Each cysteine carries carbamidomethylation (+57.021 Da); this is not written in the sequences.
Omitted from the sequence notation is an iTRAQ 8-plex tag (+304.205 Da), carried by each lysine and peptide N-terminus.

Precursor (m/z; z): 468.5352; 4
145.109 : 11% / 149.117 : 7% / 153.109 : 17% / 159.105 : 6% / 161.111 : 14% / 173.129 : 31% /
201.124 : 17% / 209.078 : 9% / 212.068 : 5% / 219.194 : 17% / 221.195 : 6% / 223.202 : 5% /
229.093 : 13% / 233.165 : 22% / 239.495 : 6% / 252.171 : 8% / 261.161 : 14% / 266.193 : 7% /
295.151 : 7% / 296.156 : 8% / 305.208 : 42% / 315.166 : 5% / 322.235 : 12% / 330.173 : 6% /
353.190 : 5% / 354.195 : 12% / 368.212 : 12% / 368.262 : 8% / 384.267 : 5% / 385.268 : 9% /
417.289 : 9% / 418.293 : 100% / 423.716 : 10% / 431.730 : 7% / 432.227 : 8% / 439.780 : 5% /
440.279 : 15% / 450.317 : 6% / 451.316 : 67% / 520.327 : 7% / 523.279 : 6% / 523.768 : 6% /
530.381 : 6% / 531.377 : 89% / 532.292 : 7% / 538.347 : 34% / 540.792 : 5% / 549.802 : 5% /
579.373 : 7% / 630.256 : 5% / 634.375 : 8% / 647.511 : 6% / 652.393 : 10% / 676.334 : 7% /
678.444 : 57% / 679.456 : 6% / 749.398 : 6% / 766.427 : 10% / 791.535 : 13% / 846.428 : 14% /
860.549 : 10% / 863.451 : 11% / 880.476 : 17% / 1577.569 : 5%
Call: ILFISINNNSK (near certain)
Molecular formula: C71[13C]14H143N21[15N]2O23
Backbone bonds with an ion: 9 of 10
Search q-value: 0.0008
Protein: Clathrin heavy chain (CHC, B7G4Y3)
Measured neutral mass: 1870.112 Da
Stretches of unproven order: S5-I6
Fragment assignments:
int(IS-CO) 173.129
int(IS) 201.124
int(NN) 229.093
y2-NH3++ 261.161
intact tag 305.208
int(SIN) 315.166
b1+ 418.293
y5-H2O++ 431.730
y5-NH3++ 432.227
y1+ 451.316
y2-H2O+ 520.327
b2+ 531.377
y7-NH3++ 532.292
y2+ 538.347
y7++ 540.792
y3-H2O+ 634.375
y3+ 652.393
b3+ 678.444
y4-NH3+ 749.398
y4+ 766.427
b4+ 791.535
b5-H2O+ 860.549
y5-NH3+ 863.451
y5+ 880.476

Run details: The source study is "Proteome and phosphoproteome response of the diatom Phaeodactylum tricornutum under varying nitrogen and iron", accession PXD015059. The sample was taken from Phaeodactylum tricornutum. Sample details: material: cells. The digestion used trypsin. The instrument was LTQ Orbitrap Velos.